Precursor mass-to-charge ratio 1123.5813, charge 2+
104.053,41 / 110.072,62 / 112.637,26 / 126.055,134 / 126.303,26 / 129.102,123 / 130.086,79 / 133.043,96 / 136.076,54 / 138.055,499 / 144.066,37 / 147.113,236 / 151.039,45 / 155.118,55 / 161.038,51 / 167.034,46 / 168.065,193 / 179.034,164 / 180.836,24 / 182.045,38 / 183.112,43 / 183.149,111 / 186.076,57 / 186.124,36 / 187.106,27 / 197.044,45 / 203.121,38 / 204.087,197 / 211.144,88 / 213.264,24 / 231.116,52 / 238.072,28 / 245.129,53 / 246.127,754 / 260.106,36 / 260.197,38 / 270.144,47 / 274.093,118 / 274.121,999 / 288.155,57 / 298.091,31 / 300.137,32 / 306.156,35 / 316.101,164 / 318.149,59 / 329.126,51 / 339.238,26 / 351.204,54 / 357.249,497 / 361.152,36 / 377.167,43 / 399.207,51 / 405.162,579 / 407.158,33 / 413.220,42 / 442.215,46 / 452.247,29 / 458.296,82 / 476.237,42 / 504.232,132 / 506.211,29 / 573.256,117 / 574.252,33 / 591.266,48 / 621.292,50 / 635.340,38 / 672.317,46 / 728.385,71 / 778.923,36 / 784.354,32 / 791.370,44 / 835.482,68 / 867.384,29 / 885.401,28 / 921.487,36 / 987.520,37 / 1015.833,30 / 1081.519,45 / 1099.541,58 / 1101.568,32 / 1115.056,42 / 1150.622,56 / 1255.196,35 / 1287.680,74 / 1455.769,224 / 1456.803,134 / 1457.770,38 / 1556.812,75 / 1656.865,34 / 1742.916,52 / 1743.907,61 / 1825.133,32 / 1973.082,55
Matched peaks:
immonium M	104.053
immonium H	110.072
y1-H2O	129.102
y1-NH3	130.086
a1	133.043
immonium Y	136.076
y1	147.113
internal-PL-CO	183.149
internal-VS	187.106
internal-MV-CO	203.121
internal-PL	211.144
internal-MV	231.116
internal-IM	245.129
a2	246.127
y2	260.197
internal-TPA	270.144
b2	274.121
internal-SVT	288.155
internal-MVS-H2O	300.137
internal-PAH	306.156
internal-MVS	318.149
y3-H2O	339.238
y3	357.249
a3	377.167
b3	405.162
y4	458.296
a4	476.237
b4	504.232
b5-H2O	573.256
b5	591.266
internal-PAHSLD	621.292
y11-H2O^2+	635.340
b6-H2O	672.317
y13^2+	728.385
y14^2+	778.923
b7	791.370
y7	835.482
y17^2+	921.487
precursor-NH3^2+	1115.056
y10	1150.622
y11	1287.680
y13	1455.769
y14	1556.812
y16	1742.916
y16 M+1	1743.907
Best match: C(cam)IMVSVTPAHSLDYTLTPLK - high
Modifications: carbamidomethylation on C1
Chemical formula: C100H164N24O30S2
Calculated mass: 2245.1487 Da
Mass error: -0.3 ppm
Organism: Salmo salar
Measured neutral mass: 2245.148 Da

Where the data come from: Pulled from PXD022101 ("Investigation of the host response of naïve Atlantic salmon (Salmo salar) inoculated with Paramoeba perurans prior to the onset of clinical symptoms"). Origin (species): Salmo salar. Sample conditions: material: blood serum. Proteins were cut into peptides with trypsin. Tandem mass spectra were obtained on Q Exactive by means of HCD fragmentation.